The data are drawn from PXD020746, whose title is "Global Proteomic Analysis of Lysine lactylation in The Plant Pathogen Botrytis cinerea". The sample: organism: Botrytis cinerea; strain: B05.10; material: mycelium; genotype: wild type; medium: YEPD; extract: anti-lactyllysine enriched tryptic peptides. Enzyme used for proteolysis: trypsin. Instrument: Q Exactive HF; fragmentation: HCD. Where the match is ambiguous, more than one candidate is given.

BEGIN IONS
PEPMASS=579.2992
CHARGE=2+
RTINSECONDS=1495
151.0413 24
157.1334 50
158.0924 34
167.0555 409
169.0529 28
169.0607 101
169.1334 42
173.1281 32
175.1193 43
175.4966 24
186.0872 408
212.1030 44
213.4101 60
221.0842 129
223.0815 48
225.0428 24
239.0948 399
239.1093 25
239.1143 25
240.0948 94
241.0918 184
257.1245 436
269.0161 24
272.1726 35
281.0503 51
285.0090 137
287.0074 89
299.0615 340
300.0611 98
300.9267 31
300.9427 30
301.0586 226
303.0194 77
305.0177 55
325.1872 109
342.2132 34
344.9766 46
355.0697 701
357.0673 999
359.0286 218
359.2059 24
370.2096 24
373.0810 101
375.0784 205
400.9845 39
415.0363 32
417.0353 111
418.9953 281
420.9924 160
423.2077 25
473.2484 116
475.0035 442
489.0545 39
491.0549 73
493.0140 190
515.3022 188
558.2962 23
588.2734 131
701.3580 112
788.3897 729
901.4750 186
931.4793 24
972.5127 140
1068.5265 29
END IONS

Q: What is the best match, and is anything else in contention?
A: {"ANAISIDNSPR": "almost certain, 99%"}

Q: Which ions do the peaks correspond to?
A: 788.3897 [y7] | 257.1245 [b3] | 186.0872 [b2] | 901.4750 [y8] | 972.5127 [y9] | 588.2734 [y5] | 473.2484 [y4] | 701.3580 [y6] | 169.0607 [b2-NH3] | 240.0948 [b3-NH3] | 175.1193 [y1] | 272.1726 [y2] | 342.2132 [a4] | 158.0924 [a2] | 239.1143 [b3-H2O] | 359.2059 [y3] | 370.2096 [b4]

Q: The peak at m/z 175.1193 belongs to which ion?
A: m/z 175.1193 corresponds to y1, i.e. the last residue (R), charge 1+.